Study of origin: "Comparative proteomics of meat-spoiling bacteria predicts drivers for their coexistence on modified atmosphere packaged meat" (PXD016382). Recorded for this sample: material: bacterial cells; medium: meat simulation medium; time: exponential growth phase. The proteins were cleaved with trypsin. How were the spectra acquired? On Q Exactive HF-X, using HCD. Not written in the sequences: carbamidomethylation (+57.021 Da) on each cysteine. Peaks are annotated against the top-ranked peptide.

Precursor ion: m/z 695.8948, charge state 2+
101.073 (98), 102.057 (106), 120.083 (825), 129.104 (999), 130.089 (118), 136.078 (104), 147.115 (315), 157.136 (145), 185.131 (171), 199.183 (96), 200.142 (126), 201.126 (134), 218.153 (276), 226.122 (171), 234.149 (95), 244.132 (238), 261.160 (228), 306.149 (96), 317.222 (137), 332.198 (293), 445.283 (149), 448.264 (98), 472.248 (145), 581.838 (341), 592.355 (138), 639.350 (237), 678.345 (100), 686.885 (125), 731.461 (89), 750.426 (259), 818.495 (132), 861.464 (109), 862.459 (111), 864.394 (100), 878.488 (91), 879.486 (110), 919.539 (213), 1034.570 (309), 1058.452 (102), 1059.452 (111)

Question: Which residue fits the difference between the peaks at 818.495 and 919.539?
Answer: The step is 101.044; threonine (T) has residue mass 101.048 and matches it.

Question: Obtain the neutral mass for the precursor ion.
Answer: That works out to 1389.775 Da: (m/z − 1.00728) × 2.

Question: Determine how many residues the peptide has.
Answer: 13 residues in total.

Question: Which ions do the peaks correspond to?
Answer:
129.10 y1-H2O
130.09 y1-NH3
147.12 y1
200.14 y2-H2O
201.13 a2
218.15 y2
317.22 y3
448.26 y4
472.25 b4
581.84 y11^2
639.35 y12^2
686.89 precursor-H2O^2
731.46 y7
818.50 y8
919.54 y9
1034.57 y10

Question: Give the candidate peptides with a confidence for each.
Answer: IDKDTSGLLMVAK, 99%

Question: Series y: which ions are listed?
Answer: y1, y2, y3, y4, y7, y8, y9, y10, y11 and y12.